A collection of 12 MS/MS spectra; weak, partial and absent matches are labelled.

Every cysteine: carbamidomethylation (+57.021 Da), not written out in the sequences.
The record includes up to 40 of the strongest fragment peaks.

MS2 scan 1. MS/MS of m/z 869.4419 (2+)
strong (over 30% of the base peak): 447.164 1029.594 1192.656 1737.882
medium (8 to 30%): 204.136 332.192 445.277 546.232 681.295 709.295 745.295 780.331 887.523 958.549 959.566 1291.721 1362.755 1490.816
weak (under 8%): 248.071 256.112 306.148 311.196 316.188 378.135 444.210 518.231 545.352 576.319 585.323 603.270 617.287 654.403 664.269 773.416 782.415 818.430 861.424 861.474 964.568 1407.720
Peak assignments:
ion	m/z
y2 +GK	204.14
y4 +GA	332.19
y5 +I	445.28
y8 +EK(+86.04)V	887.52
y9 +A	958.55
y10 +A	1029.59
y11 +Y	1192.66
y12 +V	1291.72
y13 +A	1362.76
y14 +Q	1490.82
b2 +CS	248.07
b4 +QA	447.16
b5 +V	546.23
b6 +Y	709.30
b7 +A	780.33
precursor	1737.88
Possible identities:
1) CSQAVYAAEK(+86.04)VIGAGK - 90%
Share of listed intensity explained: 75%; Protein: Cysteine and glycine-rich protein 1 (Csrp1, P97315); Organism: Mus musculus; Precursor neutral mass: 1736.869 Da

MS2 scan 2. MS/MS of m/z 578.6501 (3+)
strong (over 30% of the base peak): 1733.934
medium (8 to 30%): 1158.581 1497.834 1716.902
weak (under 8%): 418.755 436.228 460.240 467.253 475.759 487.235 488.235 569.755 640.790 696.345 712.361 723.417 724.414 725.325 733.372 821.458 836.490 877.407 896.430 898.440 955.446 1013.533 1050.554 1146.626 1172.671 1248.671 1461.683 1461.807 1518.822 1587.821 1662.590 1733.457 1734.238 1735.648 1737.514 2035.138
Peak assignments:
ion	m/z
y6	723.42
y7 +I	836.49
y7++	418.76
b5	712.36
b6 +W	898.44
b12	1587.82
precursor	1733.93
Possible identities:
1) RDPK(+86.04)EWIPRPPEK - 35%
Precursor neutral mass: 1732.928 Da

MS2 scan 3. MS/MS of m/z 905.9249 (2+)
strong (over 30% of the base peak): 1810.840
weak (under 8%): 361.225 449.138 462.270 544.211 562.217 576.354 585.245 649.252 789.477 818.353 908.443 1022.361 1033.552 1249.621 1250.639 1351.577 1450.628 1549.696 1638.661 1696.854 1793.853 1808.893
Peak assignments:
ion	m/z
y3 +VSR	361.23
y4 +T	462.27
y6 +K(+86.04)L	789.48
y8 +ED	1033.55
y10 +SE	1249.62
b4	449.14
b5 +L	562.22
b6 +S	649.25
b9 +EED	1022.36
b12 +K(+86.04)LT	1450.63
b13 +V	1549.70
b5-H2O	544.21
precursor	1810.84
Possible identities:
1) GM(+15.99)DELSEEDK(+86.04)LTVSR - 90%
Share of listed intensity explained: 85%; Protein: ATP synthase F(1) complex catalytic subunit beta, mitochondrial (Atp5f1b, P56480); Organism: Mus musculus; Precursor neutral mass: 1809.835 Da

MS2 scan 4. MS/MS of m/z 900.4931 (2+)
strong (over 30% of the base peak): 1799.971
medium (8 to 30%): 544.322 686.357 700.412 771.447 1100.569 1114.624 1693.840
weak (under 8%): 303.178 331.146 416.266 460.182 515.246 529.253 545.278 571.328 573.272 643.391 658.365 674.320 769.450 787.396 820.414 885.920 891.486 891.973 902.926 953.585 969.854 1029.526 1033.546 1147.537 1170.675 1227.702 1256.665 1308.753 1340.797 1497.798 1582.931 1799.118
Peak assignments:
ion	m/z
y3 +AGR	303.18
y4 +I	416.27
y5 +Q	544.32
y6 +V	643.39
y7 +G	700.41
y8 +A	771.45
y10 +K(+86.04)E	1114.62
y11 +I	1227.70
y12 +L	1340.80
y14 +LE	1582.93
b3 +GCL	331.15
b4 +E	460.18
b5 +L	573.27
b6 +I	686.36
b8 +K(+86.04)E	1029.53
b9 +A	1100.57
b11 +GV	1256.67
b13 +QI	1497.80
a5	545.28
a6	658.37
precursor-H2O++	891.49
precursor-NH3++	891.97
precursor	1799.97
Possible identities:
1) GCLELIK(+86.04)EAGVQIAGR - 90%
Share of listed intensity explained: 85%; Protein: C-1-tetrahydrofolate synthase, cytoplasmic (Mthfd1, Q922D8); Organism: Mus musculus; Precursor neutral mass: 1798.972 Da

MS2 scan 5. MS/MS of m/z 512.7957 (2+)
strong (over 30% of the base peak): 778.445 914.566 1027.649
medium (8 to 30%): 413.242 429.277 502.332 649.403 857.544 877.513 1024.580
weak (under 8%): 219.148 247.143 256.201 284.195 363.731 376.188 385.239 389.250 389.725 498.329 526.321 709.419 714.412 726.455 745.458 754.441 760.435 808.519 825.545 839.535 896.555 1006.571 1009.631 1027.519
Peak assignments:
ion	m/z
y2 +K(+86.04)R	389.25
y3 +L	502.33
y4 +F	649.40
y5 +E	778.45
y5++	389.73
y6 +V	877.51
b2 +FV	247.14
b3 +E	376.19
y5-H2O	760.44
a2	219.15
precursor	1024.58
Possible identities:
1) FVEFLK(+86.04)R - 90%
Share of listed intensity explained: 36%; Precursor neutral mass: 1023.577 Da

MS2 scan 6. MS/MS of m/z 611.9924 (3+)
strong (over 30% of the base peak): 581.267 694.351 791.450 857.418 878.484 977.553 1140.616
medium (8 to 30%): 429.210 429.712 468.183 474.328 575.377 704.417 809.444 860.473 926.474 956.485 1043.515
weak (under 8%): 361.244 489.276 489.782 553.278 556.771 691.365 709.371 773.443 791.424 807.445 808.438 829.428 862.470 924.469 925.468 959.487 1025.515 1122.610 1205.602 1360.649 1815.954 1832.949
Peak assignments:
ion	m/z
y2 +K(+86.04)K	361.24
y3 +I	474.33
y4 +T	575.38
y5 +E	704.42
y6 +S	791.45
y7 +S	878.48
y8 +V	977.55
y8++	489.28
y9 +Y	1140.62
b4	468.18
b5 +I	581.27
b6 +L	694.35
b7 +Y	857.42
b7++	429.21
b8 +V	956.49
b9 +S	1043.52
b12 +SET	1360.65
y6-H2O	773.44
y7-H2O	860.47
y9-H2O	1122.61
b9-H2O	1025.52
b10-H2O++	556.77
b7++ isotope	429.71
y8++ isotope	489.78
Possible identities:
1) HSENILYVSSETIK(+86.04)K - 90%
Share of listed intensity explained: 87%; Protein: Glycine N-acyltransferase (Glyat, Q91XE0); Organism: Mus musculus; Precursor neutral mass: 1832.955 Da

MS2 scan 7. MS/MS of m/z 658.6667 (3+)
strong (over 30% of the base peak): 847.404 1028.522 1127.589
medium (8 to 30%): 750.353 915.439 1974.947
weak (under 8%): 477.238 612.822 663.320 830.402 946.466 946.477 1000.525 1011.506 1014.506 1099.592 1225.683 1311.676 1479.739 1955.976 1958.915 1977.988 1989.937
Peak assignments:
ion	m/z
y5	477.24
y6 +W	663.32
y7 +S	750.35
y8 +P	847.40
y9 +V	946.48
b7	915.44
b8 +I	1028.52
b9 +V	1127.59
b10++ +P	612.82
b11 +S	1311.68
b12-H2O	1479.74
a8	1000.53
a9	1099.59
Possible identities:
1) FVHK(+86.04)EMGIVPSWGGTSR - 35%
Precursor neutral mass: 1972.978 Da

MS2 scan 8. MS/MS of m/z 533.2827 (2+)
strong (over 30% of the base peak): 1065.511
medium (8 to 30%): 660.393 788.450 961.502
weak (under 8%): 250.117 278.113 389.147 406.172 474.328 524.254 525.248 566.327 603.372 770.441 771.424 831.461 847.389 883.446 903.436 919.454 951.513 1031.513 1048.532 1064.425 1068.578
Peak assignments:
ion	m/z
y3 +LK(+86.04)K	474.33
y4 +E	603.37
y5 +G	660.39
y6 +Q	788.45
y7 +Y	951.51
b2 +NY	278.11
b3 +Q	406.17
b7	919.45
y6-H2O	770.44
y6-NH3	771.42
b3-NH3	389.15
a2	250.12
Possible identities:
1) NYQGELK(+86.04)K - 90%
Share of listed intensity explained: 34%; Protein: Elongation factor G, mitochondrial (Gfm1, Q8K0D5); Organism: Mus musculus; Precursor neutral mass: 1064.551 Da

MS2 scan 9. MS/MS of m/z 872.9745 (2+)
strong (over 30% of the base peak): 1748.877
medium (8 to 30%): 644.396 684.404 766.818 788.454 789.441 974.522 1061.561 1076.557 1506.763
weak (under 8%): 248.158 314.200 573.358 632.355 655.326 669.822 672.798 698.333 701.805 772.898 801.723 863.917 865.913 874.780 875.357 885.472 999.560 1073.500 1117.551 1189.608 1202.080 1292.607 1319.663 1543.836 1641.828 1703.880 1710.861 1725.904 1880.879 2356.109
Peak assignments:
ion	m/z
y2 +TK	248.16
y5 +PK(+72.02)V	644.40
y7 +GS	788.45
y8 +W	974.52
y9 +S	1061.56
y10 +Q	1189.61
b6	684.40
Possible identities:
1) TVIIEQSWGSPK(+72.02)VTK - 35%
2) TVIIEQSWGSPKVTK(+72.02) - 5%
Precursor neutral mass: 1743.934 Da

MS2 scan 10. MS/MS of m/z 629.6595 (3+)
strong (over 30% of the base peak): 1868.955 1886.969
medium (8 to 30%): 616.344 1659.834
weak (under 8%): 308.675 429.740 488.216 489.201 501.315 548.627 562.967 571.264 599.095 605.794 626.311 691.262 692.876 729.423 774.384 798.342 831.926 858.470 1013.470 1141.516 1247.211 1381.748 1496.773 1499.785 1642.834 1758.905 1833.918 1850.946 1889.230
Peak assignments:
ion	m/z
y4	501.32
y5 +D	616.34
y5++	308.68
y6 +I	729.42
y7 +E	858.47
y7++	429.74
y11	1381.75
y12 +D	1496.77
y13 +Y	1659.83
y14 +V	1758.91
b4-H2O	488.22
b4-NH3	489.20
b7-NH3	798.34
b9-NH3	1141.52
b9-NH3++	571.26
precursor	1886.97
Possible identities:
1) QVYDAHTK(+86.04)EIDLVNR - 90%
Share of listed intensity explained: 57%; Protein: Caveolin-1 (Cav1, P49817); Organism: Mus musculus; Precursor neutral mass: 1885.957 Da

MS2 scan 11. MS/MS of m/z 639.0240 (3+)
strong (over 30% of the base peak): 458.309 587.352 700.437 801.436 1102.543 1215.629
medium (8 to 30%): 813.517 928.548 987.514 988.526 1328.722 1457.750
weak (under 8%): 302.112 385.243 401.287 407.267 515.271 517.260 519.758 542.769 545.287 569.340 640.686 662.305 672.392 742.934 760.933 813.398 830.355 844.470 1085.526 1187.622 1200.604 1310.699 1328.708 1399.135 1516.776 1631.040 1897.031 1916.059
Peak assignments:
ion	m/z
y3 +LIR	401.29
y4 +G	458.31
y5 +E	587.35
y6 +I	700.44
y7 +I	813.52
y7++	407.27
y8 +D	928.55
b5	672.39
b6 +E	801.44
b7 +W	987.51
b8 +D	1102.54
b9 +I	1215.63
b10 +I	1328.71
b11 +E	1457.75
y5-H2O	569.34
b8-NH3	1085.53
b8-H2O++	542.77
b10-H2O	1310.70
int WD	302.11
b7 isotope	988.53
Possible identities:
1) KVTK(+86.04)EEWDIIEGLIR - 75%
2) K(+86.04)VTKEEWDIIEGLIR - 15%
Protein: 2,4-dienoyl-CoA reductase [(3E)-enoyl-CoA-producing], mitochondrial (Decr1, Q9CQ62); Organism: Mus musculus; Precursor neutral mass: 1914.050 Da

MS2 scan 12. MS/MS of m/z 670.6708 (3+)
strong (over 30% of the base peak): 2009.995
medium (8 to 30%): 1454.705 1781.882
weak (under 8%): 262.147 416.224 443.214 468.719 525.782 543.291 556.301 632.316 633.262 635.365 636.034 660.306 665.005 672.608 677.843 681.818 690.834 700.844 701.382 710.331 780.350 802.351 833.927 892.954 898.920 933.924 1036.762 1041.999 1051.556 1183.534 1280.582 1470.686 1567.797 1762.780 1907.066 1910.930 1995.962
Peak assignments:
ion	m/z
y10	1183.53
y12 +GK(+86.04)	1454.71
y13 +L	1567.80
y14++ +V	833.93
y15 +D	1781.88
y16 +E	1910.93
b4	443.21
b5 +L	556.30
y11-NH3++	690.83
precursor-NH3+++	665.01
precursor	2010.00
Possible identities:
1) VEDVLGK(+86.04)GWENHVEGQK - 40%
Precursor neutral mass: 2008.991 Da

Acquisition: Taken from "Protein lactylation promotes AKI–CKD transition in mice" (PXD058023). Sample species: Mus musculus. enzyme=trypsin. Measured on timsTOF Pro. Note that fragments of known charge are reported as if singly charged.